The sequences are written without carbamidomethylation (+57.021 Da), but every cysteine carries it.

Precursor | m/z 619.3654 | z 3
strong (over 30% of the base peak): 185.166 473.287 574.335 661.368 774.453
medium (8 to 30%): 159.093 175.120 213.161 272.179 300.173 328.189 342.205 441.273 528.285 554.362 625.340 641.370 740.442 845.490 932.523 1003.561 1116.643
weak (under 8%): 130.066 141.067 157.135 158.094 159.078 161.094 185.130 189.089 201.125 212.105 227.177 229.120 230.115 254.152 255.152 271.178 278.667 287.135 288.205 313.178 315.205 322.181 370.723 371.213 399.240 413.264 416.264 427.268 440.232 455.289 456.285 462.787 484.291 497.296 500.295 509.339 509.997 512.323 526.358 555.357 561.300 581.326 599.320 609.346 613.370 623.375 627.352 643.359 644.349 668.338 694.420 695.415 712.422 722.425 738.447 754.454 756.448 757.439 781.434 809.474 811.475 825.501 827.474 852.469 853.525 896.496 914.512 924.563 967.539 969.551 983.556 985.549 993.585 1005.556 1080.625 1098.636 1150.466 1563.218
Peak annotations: y1 (175.120); y2 (288.205); y3 (416.264); y4 (473.287); y5 (574.335); y6 (661.368); y7 (774.453); y8 (845.490); y9 (932.523); y10 (1003.561); y11 (1116.643); b2 (213.161); b3 (328.189); b4 (441.273); b5 (554.362); b6 (740.442); b7 (853.525); b8 (924.563); y1-NH3 (158.094); y2-NH3 (271.178); y3-NH3 (399.240); y5-H2O++ (278.667); y6-H2O (643.359); y6-H2O++ (322.181); y7-H2O (756.448); y8-H2O (827.474); y9-H2O (914.512); y10-H2O (985.549); y11-H2O (1098.636); b6-H2O (722.425); b9-H2O (993.585); a2 (185.166); int AS-H2O (141.067); int IA-CO (157.135); int AS (159.078); int ST-CO (161.094); int IA (185.130); int ST (189.089); int LS (201.125); int ASA-H2O (212.105); int LL (227.177); int LD (229.120); int ASA (230.115); int LW-CO (272.179); int TGQ (287.135); int LW (300.173); int LDL (342.205); int WIA (371.213); int LDLL (455.289); int DLLW (528.285); immonium W (159.093)
Best candidate: VLDLLWIASALSTGQIR - confident, 99%
Chemical formula: C85H142N22O24 | Calculated mass: 1855.0567 Da | Precursor mass error: +9.5 ppm | Share of listed intensity explained: 81% | Taxon: Homo sapiens | Neutral mass: 1855.074 Da

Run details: The origin of the sample is Homo sapiens. Enzyme used for proteolysis: trypsin. The technique used to fragment the peptides was HCD.